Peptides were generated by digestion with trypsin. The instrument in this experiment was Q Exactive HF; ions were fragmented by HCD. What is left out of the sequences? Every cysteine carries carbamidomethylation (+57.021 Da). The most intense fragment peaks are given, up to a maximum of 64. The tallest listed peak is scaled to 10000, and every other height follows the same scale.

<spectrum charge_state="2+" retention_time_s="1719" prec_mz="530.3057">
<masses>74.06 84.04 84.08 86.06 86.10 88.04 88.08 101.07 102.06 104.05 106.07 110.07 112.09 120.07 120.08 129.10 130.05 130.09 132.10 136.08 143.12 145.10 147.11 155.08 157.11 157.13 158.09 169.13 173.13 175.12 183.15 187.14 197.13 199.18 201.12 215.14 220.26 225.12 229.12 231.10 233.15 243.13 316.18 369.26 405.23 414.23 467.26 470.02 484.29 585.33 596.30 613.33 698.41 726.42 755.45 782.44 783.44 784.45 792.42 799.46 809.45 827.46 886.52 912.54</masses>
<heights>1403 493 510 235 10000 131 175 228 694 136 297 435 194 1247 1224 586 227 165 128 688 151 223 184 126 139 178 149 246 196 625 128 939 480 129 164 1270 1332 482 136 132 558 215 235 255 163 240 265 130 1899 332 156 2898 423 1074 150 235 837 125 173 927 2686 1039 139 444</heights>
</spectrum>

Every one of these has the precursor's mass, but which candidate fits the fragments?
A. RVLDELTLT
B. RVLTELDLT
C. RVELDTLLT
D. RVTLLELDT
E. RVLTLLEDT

A (RVLDELTLT).

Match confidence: 0.99
Assigned peaks: 74.06 -> T immonium | 84.04 -> E-H2O immonium | 86.10 -> L/I immonium | 88.04 -> D immonium | 102.06 -> y1-H2O | 112.09 -> R-NH3 immonium | 120.07 -> y1 | 201.12 -> int LD-CO | 215.14 -> y2-H2O | 225.12 -> int EL-H2O | 229.12 -> int LD | 233.15 -> y2 | 243.13 -> int EL | 316.18 -> y3-H2O | 369.26 -> b3 | 405.23 -> b7-H2O++ | 414.23 -> b7++ | 467.26 -> b4-NH3 | 484.29 -> b4 | 585.33 -> a5 | 596.30 -> b5-NH3 | 613.33 -> b5 | 698.41 -> a6 | 726.42 -> b6 | 799.46 -> a7 | 809.45 -> b7-H2O | 827.46 -> b7